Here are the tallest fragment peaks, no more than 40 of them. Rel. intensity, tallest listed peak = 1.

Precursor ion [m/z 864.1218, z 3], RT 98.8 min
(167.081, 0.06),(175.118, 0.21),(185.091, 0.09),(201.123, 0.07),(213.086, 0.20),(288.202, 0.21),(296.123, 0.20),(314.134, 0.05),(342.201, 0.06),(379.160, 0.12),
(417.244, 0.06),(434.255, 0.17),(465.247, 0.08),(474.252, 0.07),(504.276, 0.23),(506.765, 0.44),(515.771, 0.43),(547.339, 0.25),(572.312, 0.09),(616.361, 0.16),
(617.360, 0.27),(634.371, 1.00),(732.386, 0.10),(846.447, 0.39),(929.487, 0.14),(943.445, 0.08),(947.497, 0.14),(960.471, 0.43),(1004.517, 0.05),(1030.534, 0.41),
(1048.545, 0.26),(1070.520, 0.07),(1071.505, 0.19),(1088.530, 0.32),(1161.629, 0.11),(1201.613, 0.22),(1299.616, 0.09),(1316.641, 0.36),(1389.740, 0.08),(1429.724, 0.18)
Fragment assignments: {"175.12": "y1", "288.20": "y2", "417.24": "y3", "504.28": "y4", "617.36": "y5", "732.39": "y6", "960.47": "y8", "1088.53": "y9", "1201.61": "y10", "1316.64": "y11", "1429.72": "y12", "434.26": "b1", "547.34": "b2", "634.37": "b3", "846.45": "b5", "947.50": "b6", "1048.55": "b7", "1161.63": "b8", "1389.74": "b10", "943.45": "y8-17", "1070.52": "y9-18", "1071.51": "y9-17", "1299.62": "y11-17", "616.36": "b3-18", "929.49": "b6-18", "1030.53": "b7-18", "167.08": "int. SP-18", "185.09": "int. SP", "201.12": "int. IS", "213.09": "int. PD", "296.12": "int. PDT-18", "314.13": "int. PDT", "342.20": "int. LLD"}
Putative peptide: [TMTpro]-EISPDTTLLDLQNNDISELR
Estimated confidence: secure, 99%
Mods: a TMTpro tag on the N-terminus; Mass error: -0.9 ppm; Matched intensity: 84%; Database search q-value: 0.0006; Source protein: Biglycan (BGN, P21810); Order taken from the database: P4-D5

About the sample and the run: Source organism: Homo sapiens. The sample was digested using trypsin. Fragmentation was carried out by HCD, with Orbitrap Exploris 480 as the instrument.